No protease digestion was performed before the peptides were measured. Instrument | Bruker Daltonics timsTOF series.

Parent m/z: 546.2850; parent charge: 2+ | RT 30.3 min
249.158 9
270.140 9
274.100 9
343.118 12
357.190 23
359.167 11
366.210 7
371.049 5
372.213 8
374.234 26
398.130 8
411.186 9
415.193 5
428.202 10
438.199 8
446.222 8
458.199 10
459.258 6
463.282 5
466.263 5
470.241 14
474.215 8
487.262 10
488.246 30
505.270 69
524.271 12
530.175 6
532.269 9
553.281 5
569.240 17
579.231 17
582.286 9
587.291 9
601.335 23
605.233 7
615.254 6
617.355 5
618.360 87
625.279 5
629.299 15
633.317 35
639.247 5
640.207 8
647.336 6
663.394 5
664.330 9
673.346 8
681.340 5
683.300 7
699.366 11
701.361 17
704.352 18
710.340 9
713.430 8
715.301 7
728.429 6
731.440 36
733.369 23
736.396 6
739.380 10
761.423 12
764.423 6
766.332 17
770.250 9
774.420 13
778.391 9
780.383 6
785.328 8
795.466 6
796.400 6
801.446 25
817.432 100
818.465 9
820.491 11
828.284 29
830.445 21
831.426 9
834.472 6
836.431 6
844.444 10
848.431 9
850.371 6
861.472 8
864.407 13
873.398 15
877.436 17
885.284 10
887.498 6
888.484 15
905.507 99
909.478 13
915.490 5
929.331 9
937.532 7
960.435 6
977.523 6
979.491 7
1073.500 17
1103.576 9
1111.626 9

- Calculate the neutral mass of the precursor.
  Neutral mass = 2 × (m/z − 1.00728) = 1090.555 Da.

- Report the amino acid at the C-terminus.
  L/I, that is, leucine or isoleucine.

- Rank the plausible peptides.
  GESSLIMNKL, very strong

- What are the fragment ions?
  {"y3": 374.234, "y4": 505.270, "y5": 618.360, "y6": 731.440, "y7": 818.465, "y8": 905.507, "b3": 274.100, "b5": 474.215, "b6": 587.291, "y4-H2O": 487.262, "y4-NH3": 488.246, "y5-NH3": 601.335, "y7-NH3": 801.446, "y8-H2O": 887.498, "y8-NH3": 888.484, "b4-H2O": 343.118, "a5": 446.222, "IMN internal": 359.167}

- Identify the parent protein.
  Zinc finger and BTB domain-containing protein 10 (ZBTB10, Q96DT7), residues 713 to 722.

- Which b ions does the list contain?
  b3, b5 and b6.